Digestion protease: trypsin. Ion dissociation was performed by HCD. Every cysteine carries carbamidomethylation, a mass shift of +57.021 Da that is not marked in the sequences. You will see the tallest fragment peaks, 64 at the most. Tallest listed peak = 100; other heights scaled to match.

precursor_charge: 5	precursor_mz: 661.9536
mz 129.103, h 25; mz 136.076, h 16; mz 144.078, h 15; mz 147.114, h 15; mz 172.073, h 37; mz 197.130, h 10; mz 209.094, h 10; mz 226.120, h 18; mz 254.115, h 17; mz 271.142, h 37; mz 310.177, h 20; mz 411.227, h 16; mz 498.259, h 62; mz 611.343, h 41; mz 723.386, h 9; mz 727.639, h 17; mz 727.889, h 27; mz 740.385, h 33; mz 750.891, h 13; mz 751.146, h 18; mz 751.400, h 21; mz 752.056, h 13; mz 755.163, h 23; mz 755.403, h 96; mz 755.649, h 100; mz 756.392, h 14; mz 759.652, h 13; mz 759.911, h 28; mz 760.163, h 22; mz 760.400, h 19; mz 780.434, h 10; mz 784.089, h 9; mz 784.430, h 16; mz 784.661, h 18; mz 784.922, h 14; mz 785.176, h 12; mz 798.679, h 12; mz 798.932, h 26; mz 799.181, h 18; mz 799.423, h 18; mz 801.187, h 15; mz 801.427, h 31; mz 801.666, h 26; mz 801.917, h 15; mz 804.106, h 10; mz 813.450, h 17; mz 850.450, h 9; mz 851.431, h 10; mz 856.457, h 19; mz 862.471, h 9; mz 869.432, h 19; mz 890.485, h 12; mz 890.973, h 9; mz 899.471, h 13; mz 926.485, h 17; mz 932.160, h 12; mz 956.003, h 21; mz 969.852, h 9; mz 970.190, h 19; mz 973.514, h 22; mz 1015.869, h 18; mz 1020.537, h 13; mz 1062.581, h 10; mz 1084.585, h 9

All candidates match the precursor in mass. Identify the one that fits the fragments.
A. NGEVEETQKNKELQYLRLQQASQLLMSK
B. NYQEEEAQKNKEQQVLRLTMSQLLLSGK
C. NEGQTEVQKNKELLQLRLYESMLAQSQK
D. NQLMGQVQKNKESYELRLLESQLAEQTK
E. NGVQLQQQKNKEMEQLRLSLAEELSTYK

(E)
The b and y ions that match come to 2 for A, 1 for B, 1 for C, 3 for D and 17 for E.

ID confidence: 99%
Fragment ions: 129.103: y1-H2O | 136.076: imm. Y | 144.078: a2 | 147.114: y1 | 172.073: b2 | 254.115: b3-NH3 | 271.142: b3 | 310.177: y2 | 411.227: y3 | 498.259: y4 | 611.343: y5 | 723.386: y18+++ | 740.385: y6 | 804.106: y20+++ | 869.432: y7 | 890.485: y15++ | 932.160: y23+++ | 956.003: y16++ | 969.852: y24+++ | 970.190: y24+++ M+1 | 1020.537: y17++ | 1084.585: y18++